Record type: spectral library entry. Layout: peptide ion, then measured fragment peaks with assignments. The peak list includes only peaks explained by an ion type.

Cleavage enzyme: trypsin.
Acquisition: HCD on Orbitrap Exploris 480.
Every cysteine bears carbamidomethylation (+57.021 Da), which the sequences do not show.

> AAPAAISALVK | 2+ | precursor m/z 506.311
• 115.087   18 (a2)
• 129.102   16 (y1-H2O)
• 130.086   5 (y1-NH3)
• 141.102   22 (internal-AP-CO)
• 143.081   12 (b2)
• 147.113   14 (y1)
• 159.077   2 (internal-SA)
• 169.097   24 (internal-AP)
• 240.134   15 (b3)
• 246.182   4 (y2)
• 311.170   2 (b4)
• 353.219   4 (internal-PAAI)
• 435.276   100 (y9²⁺)
• 511.287   5 (internal-PAAISA)
• 517.335   10 (y5)
• 630.419   12 (y6)
• 701.460   37 (y7)
• 772.493   33 (y8)
• 869.547   15 (y9)
Certainty: 99%

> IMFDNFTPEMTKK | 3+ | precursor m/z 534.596
• 104.053   13 (Imm-M)
• 120.081   91 (Imm-F)
• 129.102   41 (y1-H2O)
• 147.113   20 (y1)
• 217.137   64 (a2)
• 245.131   16 (b2)
• 367.198   20 (y6²⁺)
• 377.144   16 (internal-FDN)
• 507.300   10 (y4)
• 587.288   10 (internal-PEMTK)
• 621.261   13 (b5)
• 679.326   17 (y11²⁺)
• 733.391   100 (y6)
• 834.440   28 (y7)
• 981.506   13 (y8)
• 1095.558   12 (y9)
• 1210.580   12 (y10)
Certainty: 99%

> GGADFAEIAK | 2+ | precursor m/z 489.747
• 102.055   12 (Imm-E)
• 115.050   25 (b2)
• 120.081   51 (Imm-F)
• 129.102   100 (y1-H2O)
• 130.086   24 (y1-NH3)
• 147.113   59 (y1)
• 186.087   24 (b3)
• 200.139   17 (y2-H2O)
• 201.123   8 (y2-NH3)
• 218.150   79 (y2)
• 244.093   12 (internal-GAD)
• 301.113   14 (b4)
• 331.236   16 (y3)
• 348.155   10 (internal-FAE)
• 460.278   15 (y4)
• 463.181   11 (internal-DFAE)
• 531.315   42 (y5)
• 678.382   49 (y6)
• 793.409   54 (y7)
• 864.452   11 (y8)
Certainty: 99%

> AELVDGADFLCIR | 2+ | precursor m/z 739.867
• 102.055   18 (Imm-E)
• 120.081   71 (Imm-F)
• 173.091   25 (a2)
• 175.119   24 (y1)
• 201.087   79 (b2)
• 314.171   56 (b3)
• 708.387   25 (y5)
• 823.410   22 (y6)
• 951.471   51 (y8)
• 1066.496   100 (y9)
• 1165.564   31 (y10)
Certainty: 99%